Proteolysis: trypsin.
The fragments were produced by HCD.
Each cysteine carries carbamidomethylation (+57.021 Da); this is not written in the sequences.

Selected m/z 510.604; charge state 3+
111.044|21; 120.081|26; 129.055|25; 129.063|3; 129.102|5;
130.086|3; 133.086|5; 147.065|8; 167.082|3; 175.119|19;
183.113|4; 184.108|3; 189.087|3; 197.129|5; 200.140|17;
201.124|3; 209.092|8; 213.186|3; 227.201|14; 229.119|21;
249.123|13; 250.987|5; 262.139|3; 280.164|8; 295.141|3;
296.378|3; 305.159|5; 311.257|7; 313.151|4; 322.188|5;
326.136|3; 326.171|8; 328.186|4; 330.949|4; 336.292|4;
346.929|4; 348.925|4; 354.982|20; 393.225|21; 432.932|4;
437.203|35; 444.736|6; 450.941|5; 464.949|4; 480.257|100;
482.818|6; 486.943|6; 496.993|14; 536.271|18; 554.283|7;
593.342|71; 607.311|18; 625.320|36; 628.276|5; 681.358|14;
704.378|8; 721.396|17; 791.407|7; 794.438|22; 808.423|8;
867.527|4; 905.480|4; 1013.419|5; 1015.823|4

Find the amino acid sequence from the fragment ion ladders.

Precursor record: m/z 510.604 | charge 3+ | neutral mass 1528.790 Da.

y ladder, read from the C-terminal end, beginning with water plus a proton (19.018):
y1 175.119: +156.101 = R
y2 322.188: +147.069 = F
y3 393.225: +71.037 = A
y4 480.257: +87.032 = S
y5 593.342: +113.085 = L/I
y6 721.396: +128.054 = Q
y7 808.423: +87.027 = S
y8 905.480: +97.057 = P
Intact peptide (MH+) less the final y ion: 624.32 = an unread stretch

b ladder as read from the N-terminus, with a proton (1.007) as the base:
b? 326.171: +325.164 = an unread stretch
b? 554.283: +228.112 = possibly D + L/I, or E + V, or M + P (order not shown)
b? 625.320: +71.037 = A

So far the sequence reads [gap 325.164][gap 228.112]APSQLSAFR, with masses in place of the unread parts. L = Leu or Ile.

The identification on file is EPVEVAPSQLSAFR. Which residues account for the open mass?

325.164 = EPV (calculated 325.164)
228.112 = EV (calculated 228.111)
Calculated mass 1528.789 Da; observed 1528.790 Da.

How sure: secure, 99%
Fragment assignments:
  120.081 immonium F
  175.119 y1
  183.113 LS-H2O internal
  197.129 PV internal
  201.124 LS internal
  209.092 b2-H2O
  229.119 VE internal
  295.141 PSQ-H2O internal
  305.159 y2-NH3
  313.151 PSQ internal
  322.188 y2
  326.171 b3
  328.186 VEV internal
  393.225 y3
  437.203 b4-H2O
  444.736 y8-NH3²⁺
  480.257 y4
  536.271 b5-H2O
  554.283 b5
  593.342 y5
  607.311 b6-H2O
  625.320 b6
  704.378 y6-NH3
  721.396 y6
  808.423 y7
  905.480 y8